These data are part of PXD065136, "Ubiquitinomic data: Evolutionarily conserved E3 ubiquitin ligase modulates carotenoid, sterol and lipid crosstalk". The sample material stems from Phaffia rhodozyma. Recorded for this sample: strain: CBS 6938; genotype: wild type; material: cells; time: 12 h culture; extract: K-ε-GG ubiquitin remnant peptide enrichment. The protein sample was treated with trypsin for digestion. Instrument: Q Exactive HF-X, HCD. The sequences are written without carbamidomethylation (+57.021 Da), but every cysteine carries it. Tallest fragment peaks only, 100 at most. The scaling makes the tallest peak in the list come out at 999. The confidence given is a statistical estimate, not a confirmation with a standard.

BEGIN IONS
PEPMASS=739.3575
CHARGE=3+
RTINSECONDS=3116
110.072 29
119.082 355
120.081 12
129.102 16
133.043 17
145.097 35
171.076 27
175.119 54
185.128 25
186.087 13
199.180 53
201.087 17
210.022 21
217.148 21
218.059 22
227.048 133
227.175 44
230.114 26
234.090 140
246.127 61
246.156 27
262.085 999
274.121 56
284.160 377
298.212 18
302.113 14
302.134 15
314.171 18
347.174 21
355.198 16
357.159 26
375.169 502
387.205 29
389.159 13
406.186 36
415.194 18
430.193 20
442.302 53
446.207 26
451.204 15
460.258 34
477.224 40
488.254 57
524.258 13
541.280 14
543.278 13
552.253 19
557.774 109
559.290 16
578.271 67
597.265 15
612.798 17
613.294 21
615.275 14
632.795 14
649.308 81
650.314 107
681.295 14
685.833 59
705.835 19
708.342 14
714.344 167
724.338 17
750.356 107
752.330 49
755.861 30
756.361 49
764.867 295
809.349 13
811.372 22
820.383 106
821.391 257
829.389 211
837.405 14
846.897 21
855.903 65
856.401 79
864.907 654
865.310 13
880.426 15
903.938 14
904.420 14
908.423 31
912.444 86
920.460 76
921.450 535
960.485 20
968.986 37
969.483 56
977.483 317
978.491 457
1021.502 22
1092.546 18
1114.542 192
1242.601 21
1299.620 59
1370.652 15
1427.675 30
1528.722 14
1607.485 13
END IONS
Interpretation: TCIIAETGAGQHGVATATACAR (confident)
Modified residues: only the fixed ones; Monoisotopic mass: 2215.0474 Da; Intensity explained: 76%; Bonds covered: 20 of 21; Protein match: Tryptophan synthase (A0A0F7SQ36); Residues: 374-395; Neutral mass: 2215.051 Da; Residues the ladder does not order: T1-C2
Peak labels: 110.07 [immonium H]; 133.04 [immonium C(cam)]; 175.12 [y1]; 185.13 [IA internal]; 186.09 [GQ internal]; 199.18 [II-CO internal]; 201.09 [AE internal]; 227.18 [II internal]; 230.11 [TGA internal]; 234.09 [a2]; 246.13 [CI-CO internal]; 246.16 [y2]; 262.09 [b2]; 274.12 [CI internal]; 298.21 [IIA internal]; 302.13 [AET internal]; 314.17 [IAE internal]; 347.17 [a3]; 357.16 [b3-H2O]; 375.17 [b3]; 387.21 [CII internal]; 389.16 [y3-NH3]; 406.19 [y3]; 460.26 [a4]; 477.22 [y4]; 488.25 [b4]; 541.28 [b5-H2O]; 557.77 [y11++]; 559.29 [b5]; 578.27 [y5]; 612.80 [y12-H2O++]; 613.29 [y12-NH3++]; 649.31 [y6]; 650.31 [y13++]; 685.83 [y14++]; 705.84 [y15-NH3++]; 714.34 [y15++]; 750.36 [y7]; 755.86 [y16-H2O++]; 756.36 [y16-NH3++]; 764.87 [y16++]; 820.38 [y17-H2O++]; 821.39 [y8]; 829.39 [y17++]; 855.90 [y18-H2O++]; 856.40 [y18-NH3++]; 864.91 [y18++]; 912.44 [y19-H2O++]; 920.46 [y9]; 921.45 [y19++]; 968.99 [y20-H2O++]; 969.48 [y20-NH3++]; 977.48 [y10]; 1114.54 [y11]; 1242.60 [y12]; 1299.62 [y13]; 1370.65 [y14]; 1427.68 [y15]; 1528.72 [y16]